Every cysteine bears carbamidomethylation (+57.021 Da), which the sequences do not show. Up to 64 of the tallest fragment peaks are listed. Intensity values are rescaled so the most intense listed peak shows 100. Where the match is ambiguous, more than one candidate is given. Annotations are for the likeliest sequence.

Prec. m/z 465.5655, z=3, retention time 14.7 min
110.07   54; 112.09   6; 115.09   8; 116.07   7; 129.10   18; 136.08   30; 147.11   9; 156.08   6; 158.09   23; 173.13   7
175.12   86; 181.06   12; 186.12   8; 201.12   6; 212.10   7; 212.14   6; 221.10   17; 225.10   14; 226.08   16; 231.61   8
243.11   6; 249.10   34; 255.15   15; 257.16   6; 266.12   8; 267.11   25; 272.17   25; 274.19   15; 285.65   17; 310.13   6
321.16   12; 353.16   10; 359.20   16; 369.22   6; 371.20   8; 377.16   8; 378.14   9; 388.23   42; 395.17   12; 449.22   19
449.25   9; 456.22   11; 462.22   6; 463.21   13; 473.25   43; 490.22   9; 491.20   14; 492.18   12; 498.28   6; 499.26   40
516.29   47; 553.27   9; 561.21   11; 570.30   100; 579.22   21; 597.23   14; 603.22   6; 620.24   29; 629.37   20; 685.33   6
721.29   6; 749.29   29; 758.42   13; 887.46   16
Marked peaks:
175.12,y1 +R
274.19,y2 +V
388.23,y3 +N
516.29,y4 +Q
629.37,y5 +L
758.42,y6 +E
887.46,y7 +E
243.11,b2 +QN
158.09,y1-NH3
257.16,y2-NH3
371.20,y3-NH3
498.28,y4-H2O
499.26,y4-NH3
225.10,b2-H2O
226.08,b2-NH3
353.16,b3-H2O
490.22,b4-H2O
491.20,b4-NH3
620.24,b5-NH3
310.13,b5-H2O^2
749.29,b6-NH3
249.10,HE-H2O internal
266.12,QH internal
267.11,HE internal
377.16,QHE-H2O internal
395.17,QHE internal
110.07,imm H
112.09,imm R-NH3
Proposed peptide: QNQHEELQNVR
Estimated confidence: 99%
Modifications: none | Elemental formula: C56H91N21O21 | Precursor error: +3.5 ppm | Intensity explained: 53% | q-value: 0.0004 | Observed mass: 1393.675 Da | Order not fixed by the main ion series: Q1-N2, Q3-H4

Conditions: The sample was taken from Mus musculus. Sample details: strain: C57BL/6J; material: isolated lung alveolar type 2 cells; genotype: Sftpc I73T knock-in with Emc3 deletion in AT2 cells (I73T/CreERT;Emc3 flox/flox). Enzymatic digestion was performed using trypsin. Note that the data were acquired on Q Exactive HF with HCD fragmentation.